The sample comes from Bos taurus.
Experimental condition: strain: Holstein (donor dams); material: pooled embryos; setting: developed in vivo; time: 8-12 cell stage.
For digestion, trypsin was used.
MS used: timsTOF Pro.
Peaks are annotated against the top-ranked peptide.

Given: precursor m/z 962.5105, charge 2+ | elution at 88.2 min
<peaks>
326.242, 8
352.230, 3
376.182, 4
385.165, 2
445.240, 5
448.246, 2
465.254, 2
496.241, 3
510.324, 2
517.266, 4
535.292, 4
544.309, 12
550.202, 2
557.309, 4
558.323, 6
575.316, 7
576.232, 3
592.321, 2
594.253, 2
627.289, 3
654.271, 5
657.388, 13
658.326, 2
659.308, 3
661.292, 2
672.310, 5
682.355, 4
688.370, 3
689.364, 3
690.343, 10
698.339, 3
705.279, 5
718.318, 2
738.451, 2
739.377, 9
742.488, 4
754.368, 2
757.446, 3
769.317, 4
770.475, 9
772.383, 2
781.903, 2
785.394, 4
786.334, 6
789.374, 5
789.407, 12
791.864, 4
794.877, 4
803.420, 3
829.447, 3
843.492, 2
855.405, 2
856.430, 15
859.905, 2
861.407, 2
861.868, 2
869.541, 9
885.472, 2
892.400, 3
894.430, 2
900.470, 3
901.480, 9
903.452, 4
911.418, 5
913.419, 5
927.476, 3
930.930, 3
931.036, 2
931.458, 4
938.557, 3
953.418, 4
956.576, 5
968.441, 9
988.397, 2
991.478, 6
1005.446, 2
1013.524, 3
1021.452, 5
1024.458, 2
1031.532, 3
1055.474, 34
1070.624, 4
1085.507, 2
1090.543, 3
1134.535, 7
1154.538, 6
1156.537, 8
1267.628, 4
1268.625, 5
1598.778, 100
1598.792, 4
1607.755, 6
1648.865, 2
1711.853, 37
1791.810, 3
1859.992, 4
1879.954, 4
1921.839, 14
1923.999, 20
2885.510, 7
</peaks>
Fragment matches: 535.292 y4 | 682.355 y5 +F | 739.377 y6 +G | 911.418 y8 +GD | 968.441 y9 +G | 1055.474 y10 +S | 1154.538 y11 +V | 1267.628 y12 +L | 1598.792 y15 +PSF | 1711.853 y16 +L | 856.430 y16^2+ | 326.242 b3 +VIL | 510.324 b5 +PS | 657.388 b6 +F | 770.475 b7 +L | 869.541 b8 +V | 956.576 b9 +S | 1070.624 b11 +GG | 991.478 y10-64 | 1090.543 y11-64 | 938.557 b9-18 | 1923.999 p | 445.240 internal-LPSF | 544.309 internal-PSFLV | 1268.625 y12 M+1
Matches:
1. VILPSFLVSGGDGFQM(+15.99)IK | near certain, 99%
Source protein: 5'-nucleotidase (NT5E, Q05927); Taxon: Bos taurus; Residues the ladder does not order: V1-I2, P4-S5, Q15-K18